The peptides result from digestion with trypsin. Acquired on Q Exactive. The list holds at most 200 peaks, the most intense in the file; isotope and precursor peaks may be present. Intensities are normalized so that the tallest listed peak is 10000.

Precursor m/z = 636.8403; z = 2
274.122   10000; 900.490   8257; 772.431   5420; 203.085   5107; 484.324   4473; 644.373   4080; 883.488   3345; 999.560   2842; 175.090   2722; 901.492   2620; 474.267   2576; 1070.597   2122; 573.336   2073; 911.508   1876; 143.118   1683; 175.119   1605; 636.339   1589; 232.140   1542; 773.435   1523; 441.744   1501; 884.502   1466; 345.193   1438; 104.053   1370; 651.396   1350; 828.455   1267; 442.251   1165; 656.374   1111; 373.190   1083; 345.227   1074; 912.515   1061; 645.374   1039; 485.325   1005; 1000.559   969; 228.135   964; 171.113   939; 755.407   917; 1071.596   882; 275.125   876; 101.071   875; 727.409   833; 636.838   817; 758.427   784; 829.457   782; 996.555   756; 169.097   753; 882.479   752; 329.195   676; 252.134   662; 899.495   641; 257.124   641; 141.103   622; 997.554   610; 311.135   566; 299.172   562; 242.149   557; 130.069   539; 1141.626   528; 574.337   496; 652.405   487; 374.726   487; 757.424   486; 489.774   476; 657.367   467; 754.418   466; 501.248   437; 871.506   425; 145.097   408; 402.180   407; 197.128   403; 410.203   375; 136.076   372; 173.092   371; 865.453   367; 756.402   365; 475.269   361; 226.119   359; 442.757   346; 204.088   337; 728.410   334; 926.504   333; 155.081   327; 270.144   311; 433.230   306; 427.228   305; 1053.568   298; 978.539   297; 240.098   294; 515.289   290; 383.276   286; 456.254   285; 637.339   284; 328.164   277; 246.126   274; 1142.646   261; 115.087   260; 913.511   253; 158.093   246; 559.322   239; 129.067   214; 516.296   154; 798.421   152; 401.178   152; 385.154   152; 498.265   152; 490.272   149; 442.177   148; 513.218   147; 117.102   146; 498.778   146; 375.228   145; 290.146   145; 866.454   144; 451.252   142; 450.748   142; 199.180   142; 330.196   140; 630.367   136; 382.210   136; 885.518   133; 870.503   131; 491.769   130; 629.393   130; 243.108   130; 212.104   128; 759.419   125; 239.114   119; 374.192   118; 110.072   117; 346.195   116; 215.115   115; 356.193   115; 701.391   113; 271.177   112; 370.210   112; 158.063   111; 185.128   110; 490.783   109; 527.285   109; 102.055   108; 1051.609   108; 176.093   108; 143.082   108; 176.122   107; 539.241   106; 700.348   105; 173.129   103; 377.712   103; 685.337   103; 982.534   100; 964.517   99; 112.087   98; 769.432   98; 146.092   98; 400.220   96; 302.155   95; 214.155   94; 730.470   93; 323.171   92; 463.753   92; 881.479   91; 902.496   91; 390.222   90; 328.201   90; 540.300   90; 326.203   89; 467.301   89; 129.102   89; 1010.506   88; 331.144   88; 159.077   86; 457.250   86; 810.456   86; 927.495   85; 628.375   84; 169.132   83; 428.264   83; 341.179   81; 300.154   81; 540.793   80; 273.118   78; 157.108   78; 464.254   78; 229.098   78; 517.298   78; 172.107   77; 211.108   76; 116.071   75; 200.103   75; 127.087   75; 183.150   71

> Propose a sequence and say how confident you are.
MAAVQQAVELGR, firm

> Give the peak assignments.
175.119: y1; 232.140: y2; 345.227: y3; 474.267: y4; 573.336: y5; 644.373: y6; 772.431: y7; 900.490: y8; 450.748: y8(2+); 999.560: y9; 1070.597: y10; 1141.626: y11; 203.085: b2; 274.122: b3; 373.190: b4; 501.248: b5; 700.348: b7; 157.108: y1-18; 158.093: y1-17; 215.115: y2-17; 328.201: y3-17; 456.254: y4-18; 754.418: y7-18; 755.407: y7-17; 377.712: y7-18(2+); 882.479: y8-18; 441.744: y8-18(2+); 982.534: y9-17; 491.769: y9-17(2+); 1053.568: y10-17; 527.285: y10-17(2+); 175.090: a2; 246.126: a3; 345.193: a4; 636.838: p(2+); 115.087: int AA-28; 143.082: int AA; 143.118: int AV-28; 171.113: int AV; 172.107: int QA-28; 200.103: int QA; 228.135: int VQ; 242.149: int AAV; 257.124: int QQ; 299.172: int AVQ; 300.154: int AVE; 328.164: int QQA; 356.193: int VQQ; 370.210: int AAVQ; 427.228: int AVQQ; 101.071: immonium Q; 102.055: immonium E; 104.053: immonium M; 112.087: immonium R-17; 176.093: a2 iso1; 176.122: y1 iso1; 204.088: b2 iso1; 275.125: b3 iso1; 346.195: a4 iso1; 374.192: b4 iso1; 451.252: y8(2+) iso1; 475.269: y4 iso1; 574.337: y5 iso1; 637.339: p(2+) iso1; 645.374: y6 iso1; 773.435: y7 iso1; 901.492: y8 iso1; 902.496: y8 iso2; 1000.559: y9 iso1; 1071.596: y10 iso1
Probable second peptide in the scan: TGNQIEISVPGR [z=2] - 159.077: b2; 273.118: b3; 329.195: y3; 401.178: b4; 428.264: y4; 628.375: y6; 757.424: y7; 870.503: y8